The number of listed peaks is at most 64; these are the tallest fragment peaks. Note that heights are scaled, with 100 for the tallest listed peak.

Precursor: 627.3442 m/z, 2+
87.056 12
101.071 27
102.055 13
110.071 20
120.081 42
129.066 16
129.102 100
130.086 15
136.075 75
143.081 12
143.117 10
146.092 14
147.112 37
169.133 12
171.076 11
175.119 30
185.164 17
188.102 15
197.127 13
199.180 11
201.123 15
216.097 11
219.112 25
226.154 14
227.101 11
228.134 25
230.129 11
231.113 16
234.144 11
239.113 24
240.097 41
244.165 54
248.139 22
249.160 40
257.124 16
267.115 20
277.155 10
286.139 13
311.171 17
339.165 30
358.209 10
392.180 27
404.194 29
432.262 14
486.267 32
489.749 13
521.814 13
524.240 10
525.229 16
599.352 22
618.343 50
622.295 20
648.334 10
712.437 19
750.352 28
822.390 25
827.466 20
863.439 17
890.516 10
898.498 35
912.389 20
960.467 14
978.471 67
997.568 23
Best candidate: QQVADLIGANPK (99%)
Precursor mass error: -3.0 ppm
Backbone bonds with an ion: 9 of 11
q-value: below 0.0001
Protein: cysteine desulfurase (A0A7M7HIK6)
Protein positions: 102-113
Protein's organism: Nasonia vitripennis
Labelled peaks: [(147.11, "y(1)+"), (244.17, "y(2)+"), (358.21, "y(3)+"), (486.27, "y(5)+"), (599.35, "y(6)+"), (712.44, "y(7)+"), (827.47, "y(8)+"), (898.50, "y(9)+"), (997.57, "y(10)+"), (257.12, "b(2)+"), (129.10, "y(1)-H2O+"), (130.09, "y(1)-NH3+"), (226.15, "y(2)-H2O+"), (239.11, "b(2)-H2O+"), (240.10, "b(2)-NH3+"), (339.17, "b(3)-NH3+"), (525.23, "b(5)-NH3+"), (101.07, "a(1)+"), (618.34, "parent-H2O++"), (286.14, "internal-VAD"), (87.06, "immonium N")]

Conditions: Derived from Nasonia vitripennis. Protease: trypsin. Source instrument: Q Exactive HF.